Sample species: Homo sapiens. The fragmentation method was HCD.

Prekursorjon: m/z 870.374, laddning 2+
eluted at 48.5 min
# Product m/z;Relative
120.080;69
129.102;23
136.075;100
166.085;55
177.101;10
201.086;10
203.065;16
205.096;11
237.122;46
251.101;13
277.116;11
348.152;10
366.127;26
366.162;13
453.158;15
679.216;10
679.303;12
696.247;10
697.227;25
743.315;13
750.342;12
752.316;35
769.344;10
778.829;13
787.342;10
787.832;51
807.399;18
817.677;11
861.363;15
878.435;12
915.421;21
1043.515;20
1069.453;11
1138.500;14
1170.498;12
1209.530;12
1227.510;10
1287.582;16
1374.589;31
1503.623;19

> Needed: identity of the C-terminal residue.
Phenylalanine (F).

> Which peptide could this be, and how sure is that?
SDYSN(deam)EKPFTGFEAF [99%]

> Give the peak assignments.
120.08 = imm(F), 136.08 = imm(Y), 166.09 = y1, 177.10 = int GF-CO, 201.09 = int EA, 203.07 = b2, 205.10 = int GF, 237.12 = y2, 251.10 = int YS, 277.12 = int FE, 348.15 = y3-H2O, 366.13 = b3, 366.16 = y3, 453.16 = b4, 679.22 = b6-H2O, 679.30 = y12-NH3^2+, 697.23 = b6, 743.32 = b13-H2O^2+, 752.32 = b13^2+, 769.34 = y13^2+, 778.83 = b14-H2O^2+, 787.83 = b14^2+, 861.36 = parent-H2O^2+, 915.42 = y8, 1043.52 = y9, 1170.50 = b10, 1227.51 = b11, 1287.58 = y11, 1374.59 = b12, 1503.62 = b13

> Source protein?
Mannan-binding lectin serine protease 2 (MASP2, O00187), residues 119 to 133.